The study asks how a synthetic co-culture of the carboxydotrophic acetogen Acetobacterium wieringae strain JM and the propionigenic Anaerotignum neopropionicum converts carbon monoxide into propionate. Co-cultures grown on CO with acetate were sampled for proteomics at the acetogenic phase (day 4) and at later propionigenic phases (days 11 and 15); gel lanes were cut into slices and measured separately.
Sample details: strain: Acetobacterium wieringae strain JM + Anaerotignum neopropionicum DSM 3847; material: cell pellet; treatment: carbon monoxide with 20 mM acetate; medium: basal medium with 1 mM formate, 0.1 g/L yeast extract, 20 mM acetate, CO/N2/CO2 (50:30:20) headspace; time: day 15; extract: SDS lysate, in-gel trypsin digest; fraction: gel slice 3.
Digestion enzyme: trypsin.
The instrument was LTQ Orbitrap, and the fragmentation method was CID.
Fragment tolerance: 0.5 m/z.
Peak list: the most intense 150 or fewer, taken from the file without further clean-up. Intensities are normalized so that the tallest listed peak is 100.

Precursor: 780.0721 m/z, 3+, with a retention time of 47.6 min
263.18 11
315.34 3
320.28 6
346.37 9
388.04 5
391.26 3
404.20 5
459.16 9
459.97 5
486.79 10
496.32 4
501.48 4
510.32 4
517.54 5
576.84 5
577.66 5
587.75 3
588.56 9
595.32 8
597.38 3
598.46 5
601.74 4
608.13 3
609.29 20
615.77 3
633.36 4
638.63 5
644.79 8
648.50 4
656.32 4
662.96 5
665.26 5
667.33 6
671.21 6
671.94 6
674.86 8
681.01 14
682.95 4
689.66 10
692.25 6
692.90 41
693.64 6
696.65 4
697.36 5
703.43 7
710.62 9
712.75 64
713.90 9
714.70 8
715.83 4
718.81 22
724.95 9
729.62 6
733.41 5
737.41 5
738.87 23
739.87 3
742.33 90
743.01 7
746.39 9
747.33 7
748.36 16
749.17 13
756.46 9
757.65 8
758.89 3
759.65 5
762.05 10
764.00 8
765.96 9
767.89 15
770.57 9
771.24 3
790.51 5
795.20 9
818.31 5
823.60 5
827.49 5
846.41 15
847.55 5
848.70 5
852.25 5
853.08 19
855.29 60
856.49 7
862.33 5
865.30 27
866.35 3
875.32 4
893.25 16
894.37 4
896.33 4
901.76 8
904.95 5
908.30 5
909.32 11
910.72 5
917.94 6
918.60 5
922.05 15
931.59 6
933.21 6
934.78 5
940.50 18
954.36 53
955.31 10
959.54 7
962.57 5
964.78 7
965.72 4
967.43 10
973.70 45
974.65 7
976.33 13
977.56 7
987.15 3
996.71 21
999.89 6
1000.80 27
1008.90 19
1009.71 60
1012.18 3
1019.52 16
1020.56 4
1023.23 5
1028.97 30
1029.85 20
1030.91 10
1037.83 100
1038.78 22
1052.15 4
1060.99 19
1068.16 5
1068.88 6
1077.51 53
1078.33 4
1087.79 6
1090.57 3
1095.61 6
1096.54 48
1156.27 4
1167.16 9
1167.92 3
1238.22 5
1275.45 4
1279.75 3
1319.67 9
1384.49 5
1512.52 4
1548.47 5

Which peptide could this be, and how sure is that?
LAPDVIFVVSDYTQSDELQAK (99%)

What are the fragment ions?
459.16 [y4], 609.29 [b6], 692.90 [y12(2+)], 710.62 [b13(2+)], 742.33 [y13(2+)], 756.46 [b7], 765.96 [b14-H2O(2+)], 855.29 [b8], 856.49 [b8 M+1], 865.30 [y15(2+)], 922.05 [y16(2+)], 940.50 [b17(2+)], 954.36 [b9], 955.31 [b9 M+1], 996.71 [b18(2+)], 1019.52 [y9], 1020.56 [y9 M+1], 1028.97 [y18(2+)], 1060.99 [b19(2+)], 1077.51 [y19(2+)], 1096.54 [b20(2+)], 1319.67 [b12], 1384.49 [y12]

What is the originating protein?
Iron-dicitrate transporter substrate-binding subunit (ACWI_31950, A0A1F2PDJ9, Acetobacterium wieringae), residues 126 to 146; number of other genes with the same peptide: 1.